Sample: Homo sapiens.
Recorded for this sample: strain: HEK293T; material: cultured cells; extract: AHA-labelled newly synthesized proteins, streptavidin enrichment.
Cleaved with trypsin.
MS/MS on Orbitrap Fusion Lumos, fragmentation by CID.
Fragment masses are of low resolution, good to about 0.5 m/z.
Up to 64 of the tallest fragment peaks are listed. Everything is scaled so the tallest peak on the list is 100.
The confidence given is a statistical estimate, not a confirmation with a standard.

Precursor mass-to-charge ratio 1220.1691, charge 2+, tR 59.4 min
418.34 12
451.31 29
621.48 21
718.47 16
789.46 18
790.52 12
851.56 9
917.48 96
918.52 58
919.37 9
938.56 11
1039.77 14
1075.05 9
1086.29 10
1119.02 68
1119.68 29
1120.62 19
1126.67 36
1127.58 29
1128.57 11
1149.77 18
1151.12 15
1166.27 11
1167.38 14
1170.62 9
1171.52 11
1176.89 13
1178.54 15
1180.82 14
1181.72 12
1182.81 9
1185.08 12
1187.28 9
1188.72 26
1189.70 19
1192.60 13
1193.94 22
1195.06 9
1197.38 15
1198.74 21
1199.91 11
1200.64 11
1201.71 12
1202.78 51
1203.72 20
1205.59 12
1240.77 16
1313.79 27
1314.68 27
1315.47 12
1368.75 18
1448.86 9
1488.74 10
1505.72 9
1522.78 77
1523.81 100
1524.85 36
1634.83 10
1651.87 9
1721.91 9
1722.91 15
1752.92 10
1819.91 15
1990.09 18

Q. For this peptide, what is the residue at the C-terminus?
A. K, lysine.

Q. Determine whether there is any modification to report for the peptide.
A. Yes, the peptide carries a TMTpro tag on the N-terminus and a TMTpro tag on K17.

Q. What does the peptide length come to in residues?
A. The peptide is 17 residues long.

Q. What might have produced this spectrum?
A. [TMTpro]-INGEAQPWLSTSTEGLK[TMTpro], probability 99%

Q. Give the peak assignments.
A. 418.34 is b1, 451.31 is y1, 621.48 is y3, 718.47 is b4, 789.46 is b5, 790.52 is b5 M+1, 851.56 is y5, 917.48 is b6, 918.52 is b6 M+1, 938.56 is y6, 1039.77 is y7, 1126.67 is y8, 1127.58 is y8 M+1, 1200.64 is b8, 1313.79 is b9, 1314.68 is b9 M+1, 1522.78 is y11, 1721.91 is y13

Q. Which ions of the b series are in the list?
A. b1, b4, b5, b6, b8 and b9.

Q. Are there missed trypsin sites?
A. No missed sites.